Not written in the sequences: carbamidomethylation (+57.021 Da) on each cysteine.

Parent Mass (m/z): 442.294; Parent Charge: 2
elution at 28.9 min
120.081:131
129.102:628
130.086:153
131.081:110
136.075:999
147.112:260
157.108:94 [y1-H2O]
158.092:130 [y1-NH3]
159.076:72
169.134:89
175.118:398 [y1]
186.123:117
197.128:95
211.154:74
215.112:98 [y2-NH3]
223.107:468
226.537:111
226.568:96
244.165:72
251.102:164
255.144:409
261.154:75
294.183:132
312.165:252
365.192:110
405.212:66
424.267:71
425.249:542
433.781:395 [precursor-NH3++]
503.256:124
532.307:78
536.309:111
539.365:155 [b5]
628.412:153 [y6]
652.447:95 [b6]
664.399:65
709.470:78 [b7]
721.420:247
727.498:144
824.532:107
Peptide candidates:
- RVLVAIGR: 98%
Monoisotopic mass: 882.5763 Da | Share of listed intensity explained: 21% | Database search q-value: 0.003 | Specificity: one end was not made by the enzyme | Order not fixed by the main ion series: R1-V2, L3-A5

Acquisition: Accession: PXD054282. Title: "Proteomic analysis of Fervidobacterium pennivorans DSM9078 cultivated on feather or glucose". organism=Fervidobacterium pennivorans DSM 9078. Conditions of this sample: strain: DSM 9078; genome: CP003260. The digesting enzyme was trypsin. Recorded on Orbitrap Exploris 480.